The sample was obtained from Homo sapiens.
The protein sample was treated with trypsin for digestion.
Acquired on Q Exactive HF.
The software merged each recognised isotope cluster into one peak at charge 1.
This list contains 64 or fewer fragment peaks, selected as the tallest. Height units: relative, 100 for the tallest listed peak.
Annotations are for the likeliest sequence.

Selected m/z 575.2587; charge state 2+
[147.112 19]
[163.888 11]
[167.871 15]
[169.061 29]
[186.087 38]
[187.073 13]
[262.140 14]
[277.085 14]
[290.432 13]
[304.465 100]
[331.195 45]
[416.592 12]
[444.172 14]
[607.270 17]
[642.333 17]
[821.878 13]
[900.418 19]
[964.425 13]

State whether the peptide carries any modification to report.
Yes. Modification entry: oxidation on M7.

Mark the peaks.
| m/z | ion |
|---|---|
| 147.112 | y1 |
| 331.195 | y3 |
| 607.270 | y5 |
| 964.425 | y8 |
| 186.087 | b2 |
| 444.172 | b4 |
| 169.061 | b2-NH3 |
| 277.085 | EM[Oxidation] internal |

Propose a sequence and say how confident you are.
GQEEVEM[Oxidation]PSK
Posterior probability: 0.99

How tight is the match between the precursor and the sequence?
m/z (calc) = 575.2583; error = +0.8 ppm.